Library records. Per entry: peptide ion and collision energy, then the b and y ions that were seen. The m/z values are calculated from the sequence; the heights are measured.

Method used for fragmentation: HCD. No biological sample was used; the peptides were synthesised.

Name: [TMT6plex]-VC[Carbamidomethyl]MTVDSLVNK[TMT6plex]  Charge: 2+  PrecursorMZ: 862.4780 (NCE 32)
329.239 : 79 [b1], 376.276 : 53 [y1], 489.269 : 44 [b2], 490.319 : 76 [y2], 589.387 : 43 [y3], 620.310 : 31 [b3], 702.471 : 16 [y4], 721.357 : 41 [b4], 789.503 : 99 [y5], 820.426 : 29 [b5]
904.530 : 42 [y6], 935.453 : 100 [b6], 1003.599 : 21 [y7], 1022.485 : 32 [b7], 1104.646 : 26 [y8], 1135.569 : 30 [b8], 1234.637 : 32 [b9], 1235.687 : 25 [y9], 1348.680 : 15 [b10], 1395.717 : 41 [y10]

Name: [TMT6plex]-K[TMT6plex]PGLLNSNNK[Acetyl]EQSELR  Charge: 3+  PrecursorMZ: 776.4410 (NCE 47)
175.119 : 100 [y1], 288.203 : 82 [y2], 294.218 : 41 [b1^2], 342.744 : 6 [b2^2], 371.255 : 75 [b3^2], 417.246 : 7 [y3], 427.797 : 47 [b4^2], 484.339 : 20 [b5^2], 504.278 : 17 [y4], 541.360 : 21 [b6^2]
584.876 : 4 [b7^2], 587.428 : 86 [b1], 632.336 : 27 [y5], 641.898 : 5 [b8^2], 698.919 : 6 [b9^2], 741.502 : 13 [b3], 761.379 : 17 [y6], 854.586 : 9 [b4], 931.484 : 9 [y7], 967.670 : 3 [b5]
1045.527 : 4 [y8], 1159.570 : 3 [y9], 1246.602 : 3 [y10]

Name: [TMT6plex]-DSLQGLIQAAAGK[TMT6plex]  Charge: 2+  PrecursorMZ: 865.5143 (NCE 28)
345.197 : 48 [b1], 376.276 : 30 [y1], 432.229 : 26 [b2], 433.297 : 65 [y2], 504.334 : 76 [y3], 545.313 : 47 [b3], 575.371 : 60 [y4], 646.409 : 60 [y5], 673.372 : 87 [b4], 730.393 : 35 [b5]
774.467 : 100 [y6], 843.477 : 91 [b6], 887.551 : 65 [y7], 956.561 : 89 [b7], 1000.635 : 10 [y8], 1057.657 : 69 [y9], 1084.620 : 40 [b8], 1155.657 : 36 [b9], 1185.715 : 37 [y10], 1226.694 : 37 [b10]
1297.731 : 26 [b11], 1298.799 : 20 [y11], 1385.831 : 19 [y12]

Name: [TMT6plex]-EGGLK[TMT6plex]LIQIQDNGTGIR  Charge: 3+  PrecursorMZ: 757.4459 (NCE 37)
175.119 : 59 [y1], 288.203 : 5 [y2], 345.224 : 9 [y3], 359.213 : 32 [b1], 416.234 : 9 [b2], 446.272 : 6 [y4], 472.302 : 67 [b5^2], 473.256 : 26 [b3], 503.294 : 15 [y5], 528.845 : 52 [b6^2]
585.387 : 48 [b7^2], 617.337 : 100 [y6], 649.416 : 39 [b8^2], 705.958 : 7 [b9^2], 732.363 : 14 [y7], 769.987 : 4 [b10^2], 827.501 : 11 [b11^2], 860.422 : 17 [y8], 884.522 : 4 [b12^2], 943.598 : 8 [b5]
956.562 : 4 [y16^2], 973.506 : 18 [y9], 1101.565 : 20 [y10], 1169.766 : 3 [b7], 1214.649 : 14 [y11], 1327.733 : 10 [y12]

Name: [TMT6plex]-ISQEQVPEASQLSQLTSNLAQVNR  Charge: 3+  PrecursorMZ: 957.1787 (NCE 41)
175.119 : 33 [y1], 289.162 : 14 [y2], 343.254 : 31 [b1], 388.230 : 13 [y3], 430.286 : 9 [b2], 516.289 : 13 [y4], 558.345 : 23 [b3], 587.326 : 15 [y5], 687.387 : 35 [b4], 700.410 : 9 [y6]
814.453 : 11 [y7], 815.446 : 100 [b5], 901.485 : 18 [y8], 914.514 : 80 [b6], 1002.533 : 28 [y9], 1115.617 : 14 [y10], 1140.610 : 7 [b8], 1211.647 : 4 [b9], 1298.679 : 3 [b10], 1330.707 : 17 [y12]
1443.791 : 6 [y13]

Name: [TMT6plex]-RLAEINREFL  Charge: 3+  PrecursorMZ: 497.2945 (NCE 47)
132.102 : 19 [y1], 193.639 : 46 [b1^2], 250.181 : 6 [b2^2], 279.170 : 9 [y2], 285.700 : 13 [b3^2], 350.221 : 100 [b4^2], 386.271 : 13 [b1], 406.763 : 21 [b5^2], 463.785 : 50 [b6^2], 499.355 : 3 [b2]
564.314 : 6 [y4], 570.393 : 6 [b3], 678.357 : 36 [y5], 699.435 : 19 [b4], 791.441 : 12 [y6], 812.519 : 5 [b5], 920.484 : 5 [y7], 926.562 : 11 [b6], 991.521 : 10 [y8], 1104.605 : 3 [y9]

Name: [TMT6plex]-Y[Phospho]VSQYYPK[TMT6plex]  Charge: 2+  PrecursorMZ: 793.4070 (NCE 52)
376.276 : 35 [y1], 473.200 : 100 [b1], 473.328 : 43 [y2], 572.268 : 18 [b2], 636.392 : 2 [y3], 659.300 : 12 [b3], 787.359 : 8 [b4]

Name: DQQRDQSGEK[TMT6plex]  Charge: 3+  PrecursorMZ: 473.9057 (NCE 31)
244.093 : 28 [b2], 253.163 : 4 [y2^2], 322.143 : 9 [b5^2], 376.276 : 77 [y1], 505.318 : 40 [y2], 524.783 : 33 [y7^2], 528.253 : 12 [b4], 562.340 : 68 [y3], 588.812 : 100 [y8^2], 643.279 : 11 [b5]
649.372 : 42 [y4], 771.338 : 18 [b6], 858.370 : 4 [b7], 915.391 : 7 [b8]